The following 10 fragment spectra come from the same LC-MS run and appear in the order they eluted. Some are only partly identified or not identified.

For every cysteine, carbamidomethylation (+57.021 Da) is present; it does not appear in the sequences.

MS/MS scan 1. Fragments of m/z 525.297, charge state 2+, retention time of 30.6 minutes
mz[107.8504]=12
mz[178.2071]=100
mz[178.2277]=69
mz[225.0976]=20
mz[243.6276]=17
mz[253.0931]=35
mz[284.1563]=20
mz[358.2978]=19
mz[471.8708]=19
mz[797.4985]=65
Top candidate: DHPAVIK(+114.04)R
Confidence: low, 60%
Other candidates: anything else (low, 40%)
What each peak is: 797.4985 is y6, 253.0931 is b2, 225.0976 is a2

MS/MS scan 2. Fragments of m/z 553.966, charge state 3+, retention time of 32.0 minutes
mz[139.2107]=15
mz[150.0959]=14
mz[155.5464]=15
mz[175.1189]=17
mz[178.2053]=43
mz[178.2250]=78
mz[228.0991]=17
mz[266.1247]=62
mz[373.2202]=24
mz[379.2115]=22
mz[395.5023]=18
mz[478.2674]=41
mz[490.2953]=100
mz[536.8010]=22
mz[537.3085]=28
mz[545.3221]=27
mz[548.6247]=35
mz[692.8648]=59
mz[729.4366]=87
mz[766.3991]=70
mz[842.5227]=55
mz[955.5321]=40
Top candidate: KFAETQPK(+114.04)KDTPR
Confidence: medium, 65%
Other candidates: KFAETQPKK(+114.04)DTPR (very low, 20%)
What each peak is for the first candidate: 766.3991 is y12++, 692.8648 is y11++, 478.2674 is y7++, 955.5321 is y7, 373.2202 is y3, 175.1189 is y1

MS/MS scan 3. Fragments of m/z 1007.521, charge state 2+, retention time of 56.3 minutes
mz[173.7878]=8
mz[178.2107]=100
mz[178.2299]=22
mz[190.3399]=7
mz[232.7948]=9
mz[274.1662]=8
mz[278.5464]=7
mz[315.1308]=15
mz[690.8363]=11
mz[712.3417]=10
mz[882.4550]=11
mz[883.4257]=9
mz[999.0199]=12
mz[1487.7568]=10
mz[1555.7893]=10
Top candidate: ANEVISK(+114.04)LYAVHQEGNK
Confidence: fairly high, 90%
What each peak is: 315.1308 is b3, 999.0199 is precursor-NH3++, 882.4550 is y8, 1487.7568 is y12, 712.3417 is y6

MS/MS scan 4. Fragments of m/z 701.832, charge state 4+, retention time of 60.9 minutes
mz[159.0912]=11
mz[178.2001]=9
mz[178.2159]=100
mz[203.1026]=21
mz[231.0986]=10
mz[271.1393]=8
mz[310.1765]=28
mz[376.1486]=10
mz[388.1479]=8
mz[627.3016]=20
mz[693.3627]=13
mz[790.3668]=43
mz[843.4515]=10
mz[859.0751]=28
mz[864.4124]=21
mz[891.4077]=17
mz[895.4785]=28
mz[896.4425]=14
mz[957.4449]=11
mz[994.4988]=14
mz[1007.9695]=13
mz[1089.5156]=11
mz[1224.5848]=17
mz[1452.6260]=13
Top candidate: TEGEHSK(+114.04)EVIKPYDWTYTTDYK
Confidence: medium, 75%
Other candidates: TEGEHSKEVIK(+114.04)PYDWTYTTDYK (very low, 15%)
What each peak is for the first candidate: 790.3668 is y6, 310.1765 is y2, 203.1026 is a2, 864.4124 is b14++, 627.3016 is y5, 1224.5848 is b10, 891.4077 is y7, 1007.9695 is b16++, 1452.6260 is y11, 159.0912 is imm. W, 957.4449 is b15++, 1089.5156 is b17++, 231.0986 is b2, 376.1486 is internal-PYD

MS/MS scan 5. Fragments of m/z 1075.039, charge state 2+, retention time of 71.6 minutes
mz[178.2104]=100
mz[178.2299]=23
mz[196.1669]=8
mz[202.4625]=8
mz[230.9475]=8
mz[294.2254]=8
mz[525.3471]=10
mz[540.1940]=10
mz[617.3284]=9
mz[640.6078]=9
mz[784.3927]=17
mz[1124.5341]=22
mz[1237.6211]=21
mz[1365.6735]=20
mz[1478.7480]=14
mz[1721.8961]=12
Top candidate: GK(+114.04)ENQLQLSCFINQEVK
Confidence: fairly high, 90%
What each peak is: 1124.5341 is y9, 1237.6211 is y10, 1365.6735 is y11, 784.3927 is b6, 1478.7480 is y12, 617.3284 is y5

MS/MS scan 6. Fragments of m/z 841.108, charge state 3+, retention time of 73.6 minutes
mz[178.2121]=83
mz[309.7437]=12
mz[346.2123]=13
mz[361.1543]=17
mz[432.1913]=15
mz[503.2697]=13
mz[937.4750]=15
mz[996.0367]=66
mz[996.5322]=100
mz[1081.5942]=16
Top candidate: CSLAVPQDEHVIK(+114.04)LTQELAQK
Confidence: low, 60%
Other candidates: anything else (low, 40%)
What each peak is: 996.5322 is y16++ isotope, 996.0367 is y16++, 361.1543 is b3, 432.1913 is b4, 346.2123 is y3

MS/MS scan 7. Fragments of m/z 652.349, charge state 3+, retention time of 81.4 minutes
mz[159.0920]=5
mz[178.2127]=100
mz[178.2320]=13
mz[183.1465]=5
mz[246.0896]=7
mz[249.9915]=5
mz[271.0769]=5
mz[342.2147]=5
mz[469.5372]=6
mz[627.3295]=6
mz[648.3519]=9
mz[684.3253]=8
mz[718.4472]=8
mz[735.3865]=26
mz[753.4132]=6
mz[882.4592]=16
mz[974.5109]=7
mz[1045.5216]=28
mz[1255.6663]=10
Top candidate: MNLK(+114.04)VPIYFSTGLTEK
Confidence: fairly high, 90%
What each peak is: 1045.5216 is y9, 735.3865 is y7, 882.4592 is y8, 1255.6663 is y11, 648.3519 is y6, 246.0896 is b2

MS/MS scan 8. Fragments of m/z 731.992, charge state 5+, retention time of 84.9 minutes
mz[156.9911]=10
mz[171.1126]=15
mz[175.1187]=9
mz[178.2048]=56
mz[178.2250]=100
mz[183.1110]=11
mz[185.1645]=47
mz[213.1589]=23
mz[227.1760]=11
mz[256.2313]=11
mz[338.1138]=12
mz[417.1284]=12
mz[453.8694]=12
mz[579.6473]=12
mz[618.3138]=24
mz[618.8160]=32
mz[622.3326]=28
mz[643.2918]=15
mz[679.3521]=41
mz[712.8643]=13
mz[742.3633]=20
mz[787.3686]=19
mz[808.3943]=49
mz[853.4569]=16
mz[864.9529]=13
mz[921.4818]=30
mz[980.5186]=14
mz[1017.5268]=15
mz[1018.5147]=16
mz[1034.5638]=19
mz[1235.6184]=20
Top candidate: VLDDGELLVQQTK(+114.04)NSDRTPLVSVLLEGPPHSGK
Confidence: low, 60%
Other candidates: anything else (low, 40%)
What each peak is: 808.3943 is y8, 185.1645 is a2, 679.3521 is y7, 921.4818 is y9, 622.3326 is y6, 213.1589 is b2, 742.3633 is b7, 1034.5638 is y10, 1017.5268 is y10-NH3, 417.1284 is internal-DDGE

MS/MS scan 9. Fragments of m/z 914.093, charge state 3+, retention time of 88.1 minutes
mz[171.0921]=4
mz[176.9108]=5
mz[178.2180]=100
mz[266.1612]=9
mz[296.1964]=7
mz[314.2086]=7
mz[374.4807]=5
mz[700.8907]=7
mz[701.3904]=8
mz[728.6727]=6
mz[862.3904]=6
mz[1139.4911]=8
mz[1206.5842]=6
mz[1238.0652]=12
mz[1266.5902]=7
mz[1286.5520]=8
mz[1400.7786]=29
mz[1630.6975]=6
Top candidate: HKPFVSHFM(+15.99)PVMFSLTWDMACR
Confidence: very low, 35%
Other candidates: HKPFVSHFMPVM(+15.99)FSLTWDMACR (very low, 20%); anything else (low, 45%)
What each peak is for the first candidate: 1238.0652 is y20++, 266.1612 is b2, 1139.4911 is y9, 1286.5520 is y10, 1206.5842 is b10-H2O

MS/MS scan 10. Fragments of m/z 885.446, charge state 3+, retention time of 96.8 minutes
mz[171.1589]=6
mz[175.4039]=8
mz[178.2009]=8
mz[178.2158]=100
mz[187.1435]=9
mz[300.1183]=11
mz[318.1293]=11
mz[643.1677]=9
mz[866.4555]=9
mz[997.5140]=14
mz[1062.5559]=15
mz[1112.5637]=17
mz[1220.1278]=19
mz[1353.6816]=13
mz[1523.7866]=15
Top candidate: SETITEEELVGLMNK(+114.04)FVEDTKK
Confidence: medium, 75%
Other candidates: SETITEEELVGLMNKFVEDTK(+114.04)K (very low, 15%)
What each peak is for the first candidate: 1112.5637 is y18++, 1523.7866 is y12, 997.5140 is y16++, 1353.6816 is y10, 318.1293 is b3, 300.1183 is b3-H2O, 866.4555 is y7

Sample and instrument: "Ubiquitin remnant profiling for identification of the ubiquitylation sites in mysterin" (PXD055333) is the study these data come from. Sample origin: Homo sapiens. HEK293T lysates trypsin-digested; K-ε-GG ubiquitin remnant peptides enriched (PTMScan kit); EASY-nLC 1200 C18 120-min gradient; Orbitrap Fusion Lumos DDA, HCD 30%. Experimental condition: strain: HEK293T; material: cells; genotype: mysterin RING finger mutant (H4014N) overexpression; extract: K-ε-GG ubiquitin remnant peptide enrichment. Protease: trypsin. Spectra were recorded on Orbitrap Fusion Lumos using HCD fragmentation.